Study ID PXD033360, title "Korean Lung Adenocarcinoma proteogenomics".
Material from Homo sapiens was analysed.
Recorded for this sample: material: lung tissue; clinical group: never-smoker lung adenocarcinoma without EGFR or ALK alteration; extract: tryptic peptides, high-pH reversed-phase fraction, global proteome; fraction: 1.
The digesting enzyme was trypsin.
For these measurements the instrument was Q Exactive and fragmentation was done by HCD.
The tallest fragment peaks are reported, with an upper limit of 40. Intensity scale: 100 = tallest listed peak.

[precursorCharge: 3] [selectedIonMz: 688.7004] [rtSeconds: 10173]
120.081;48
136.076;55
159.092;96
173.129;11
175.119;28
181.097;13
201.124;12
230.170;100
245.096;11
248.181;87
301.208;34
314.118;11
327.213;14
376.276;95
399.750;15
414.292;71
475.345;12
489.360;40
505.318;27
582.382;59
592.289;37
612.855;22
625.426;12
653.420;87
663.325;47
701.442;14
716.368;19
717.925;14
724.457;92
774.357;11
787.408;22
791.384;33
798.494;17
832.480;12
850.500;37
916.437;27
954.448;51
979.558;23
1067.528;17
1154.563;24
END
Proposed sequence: [TMT6plex]-ALPAAAWSLYQAGC[Carbamidomethyl]SLR (prob. 99%)
Molecular formula: C90[13C]4H147N24[15N]O25S
Calculated mass: 2063.0825 Da
Precursor mass error: -1.5 ppm
Species: Homo sapiens
Order not shown by the fragments: P3-A4, G13-L16
Peaks accounted for:
230.170 whole tag
159.092 Imm-W
724.457 b6
653.420 b5
414.292 b2
582.382 b4
136.076 Imm-Y
954.448 y8
663.325 y6
592.289 y5
301.208 b1
791.384 y7
175.119 y1
1154.563 y10
979.558 b8-H2O
1067.528 y9
201.124 internal SL
625.426 a5
774.357 y7-NH3
173.129 internal SL-CO